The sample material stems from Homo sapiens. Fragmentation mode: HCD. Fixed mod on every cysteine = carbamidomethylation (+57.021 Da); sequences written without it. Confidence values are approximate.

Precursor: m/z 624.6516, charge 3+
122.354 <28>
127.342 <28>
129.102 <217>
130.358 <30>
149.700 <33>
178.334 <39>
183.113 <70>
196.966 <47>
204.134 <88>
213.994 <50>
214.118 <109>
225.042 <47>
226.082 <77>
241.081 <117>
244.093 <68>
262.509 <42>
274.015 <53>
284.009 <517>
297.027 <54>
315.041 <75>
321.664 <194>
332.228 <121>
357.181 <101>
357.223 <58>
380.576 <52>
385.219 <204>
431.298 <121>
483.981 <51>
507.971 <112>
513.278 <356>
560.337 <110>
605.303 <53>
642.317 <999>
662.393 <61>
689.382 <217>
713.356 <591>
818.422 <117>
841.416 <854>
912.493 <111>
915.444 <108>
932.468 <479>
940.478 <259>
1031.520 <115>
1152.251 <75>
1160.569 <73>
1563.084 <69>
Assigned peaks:
129.102 → y1-H2O
204.134 → y2
214.118 → int. VN
226.082 → int. NE-H2O
244.093 → int. NE
321.664 → b5^2
332.228 → y3
357.181 → b6^2
357.223 → a3
385.219 → b3
431.298 → y4
513.278 → b4
560.337 → y5
642.317 → b5
689.382 → y6
713.356 → b6
818.422 → y7
841.416 → b7
912.493 → a8
915.444 → y8-NH3
932.468 → y8
940.478 → b8
1031.520 → y9
Best hit: REVQEAQVNEEEVKGK
How sure: 99%
Mods: none
Chemical formula: C77H130N24O30
Error: -2.9 ppm
Intensity explained: 76%
Protein's organism: Homo sapiens
Observed mass: 1870.933 Da